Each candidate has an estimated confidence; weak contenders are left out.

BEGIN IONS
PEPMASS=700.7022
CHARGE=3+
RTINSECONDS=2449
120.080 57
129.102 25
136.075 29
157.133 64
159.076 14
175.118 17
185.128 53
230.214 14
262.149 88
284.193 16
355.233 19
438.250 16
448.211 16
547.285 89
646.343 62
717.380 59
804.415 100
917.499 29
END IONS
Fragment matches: y1 +R (175.118), y2 +S (262.149), y4 +AD (448.211), y5 +V (547.285), y6 +V (646.343), y7 +A (717.380), y8 +S (804.415), y9 +L (917.499), b2 +AI (185.128), b3 +V (284.193), b4 +A (355.233), a2 (157.133), internal-AS (159.076)
Potential peptides:
- AIVAEVNEAASGALSAVVADSR [99%]
Modified residues: none; Matched intensity: 82%; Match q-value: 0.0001; Protein match: Large ribosomal subunit protein uL10 (rplJ, Q9KV32); Position in protein: 10-31; Protein's organism: Vibrio cholerae; Observed mass: 2099.085 Da; Order not fixed by the main ion series: A1-I2, E5-A13, A19-D20

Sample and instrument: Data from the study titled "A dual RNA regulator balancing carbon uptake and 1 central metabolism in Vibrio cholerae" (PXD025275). Material from Vibrio cholerae O1 biovar El Tor str. N16961 was analysed. Recorded for this sample: material: cell lysate immunoprecipitate; genotype: wild type with SPA-tagged vcdP over-expression plasmid; treatment: anti-FLAG pull-down; medium: LB; time: mid-log phase. Proteins were cut into peptides with trypsin. Fragmentation: HCD; instrument: Q Exactive Plus.